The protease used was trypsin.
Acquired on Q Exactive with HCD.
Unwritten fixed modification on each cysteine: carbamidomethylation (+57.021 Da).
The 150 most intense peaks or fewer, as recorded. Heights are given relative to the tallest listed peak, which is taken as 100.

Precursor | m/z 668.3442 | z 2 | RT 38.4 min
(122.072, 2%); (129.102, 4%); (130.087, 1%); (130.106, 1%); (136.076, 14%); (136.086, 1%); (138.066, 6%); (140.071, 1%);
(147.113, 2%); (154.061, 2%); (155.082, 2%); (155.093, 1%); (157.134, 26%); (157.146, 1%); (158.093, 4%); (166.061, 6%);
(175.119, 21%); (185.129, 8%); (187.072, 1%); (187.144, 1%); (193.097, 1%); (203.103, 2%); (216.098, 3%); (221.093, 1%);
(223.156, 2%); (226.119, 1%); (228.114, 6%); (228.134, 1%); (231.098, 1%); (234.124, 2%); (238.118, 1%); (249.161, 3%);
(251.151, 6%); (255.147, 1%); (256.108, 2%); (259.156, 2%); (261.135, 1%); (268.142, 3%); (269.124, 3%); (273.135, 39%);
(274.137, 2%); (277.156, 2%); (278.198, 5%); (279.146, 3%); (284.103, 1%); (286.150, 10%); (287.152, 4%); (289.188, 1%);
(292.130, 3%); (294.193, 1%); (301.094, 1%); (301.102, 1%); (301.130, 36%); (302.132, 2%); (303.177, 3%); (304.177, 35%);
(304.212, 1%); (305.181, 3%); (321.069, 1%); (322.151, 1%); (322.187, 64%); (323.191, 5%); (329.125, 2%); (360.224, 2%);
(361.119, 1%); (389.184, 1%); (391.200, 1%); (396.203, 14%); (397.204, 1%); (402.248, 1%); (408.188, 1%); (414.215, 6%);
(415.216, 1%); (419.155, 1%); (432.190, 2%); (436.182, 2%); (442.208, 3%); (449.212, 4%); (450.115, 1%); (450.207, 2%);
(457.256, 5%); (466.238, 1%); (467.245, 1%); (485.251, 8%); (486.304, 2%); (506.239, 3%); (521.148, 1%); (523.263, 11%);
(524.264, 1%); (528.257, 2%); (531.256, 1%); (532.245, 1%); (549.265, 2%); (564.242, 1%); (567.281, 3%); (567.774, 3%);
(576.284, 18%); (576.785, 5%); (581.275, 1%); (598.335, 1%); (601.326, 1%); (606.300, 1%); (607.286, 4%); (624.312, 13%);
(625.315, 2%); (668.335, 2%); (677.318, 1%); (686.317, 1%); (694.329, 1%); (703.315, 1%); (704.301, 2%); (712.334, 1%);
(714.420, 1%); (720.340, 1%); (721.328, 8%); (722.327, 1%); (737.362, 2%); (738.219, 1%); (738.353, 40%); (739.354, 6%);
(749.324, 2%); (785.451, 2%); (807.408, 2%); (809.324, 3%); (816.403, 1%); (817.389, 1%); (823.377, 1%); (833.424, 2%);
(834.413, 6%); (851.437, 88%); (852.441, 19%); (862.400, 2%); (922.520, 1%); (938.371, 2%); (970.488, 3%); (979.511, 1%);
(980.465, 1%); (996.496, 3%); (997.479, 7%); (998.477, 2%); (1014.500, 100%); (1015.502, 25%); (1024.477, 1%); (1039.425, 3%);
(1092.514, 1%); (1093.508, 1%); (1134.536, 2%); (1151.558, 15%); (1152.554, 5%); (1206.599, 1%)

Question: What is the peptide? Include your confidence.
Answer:
* AIHYLNTGYQR, probability 0.99

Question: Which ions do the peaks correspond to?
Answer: 136.076 imm. Y; 157.134 a2; 158.093 y1-NH3; 175.119 y1; 185.129 b2; 193.097 GY-CO internal; 216.098 NT internal; 221.093 GY internal; 223.156 IH-CO internal; 228.134 LN internal; 249.161 YL-CO internal; 251.151 IH internal; 273.135 HY-CO internal; 274.137 HY-CO internal M+1; 277.156 YL internal; 286.150 y2-NH3; 287.152 y2-NH3 M+1; 292.130 YQ internal; 294.193 a3; 301.130 HY internal; 302.132 HY internal M+1; 303.177 y2; 304.177 b3-H2O; 305.181 b3-H2O M+1; 322.187 b3; 323.191 b3 M+1; 391.200 YLN internal; 414.215 IHY internal; 415.216 IHY internal M+1; 436.182 NTGY internal; 449.212 y3-NH3; 457.256 a4; 466.238 y3; 467.245 y3 M+1; 485.251 b4; 506.239 y4-NH3; 523.263 y4; 524.264 y4 M+1; 528.257 HYLN internal; 567.281 y9-H2O²⁺; 567.774 y9-NH3²⁺; 576.284 y9²⁺; 576.785 y9²⁺ M+1; 598.335 b5; 606.300 y5-H2O; 607.286 y5-NH3; 624.312 y5; 625.315 y5 M+1; 720.340 y6-H2O; 721.328 y6-NH3; 722.327 y6-NH3 M+1; 738.353 y6; 739.354 y6 M+1; 833.424 y7-H2O; 834.413 y7-NH3; 851.437 y7; 852.441 y7 M+1; 996.496 y8-H2O; 997.479 y8-NH3; 998.477 y8-NH3 M+1; 1014.500 y8; 1015.502 y8 M+1; 1134.536 y9-NH3; 1151.558 y9; 1152.554 y9 M+1

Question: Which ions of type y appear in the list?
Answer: y1, y2, y3, y4, y5, y6, y7, y8 and y9.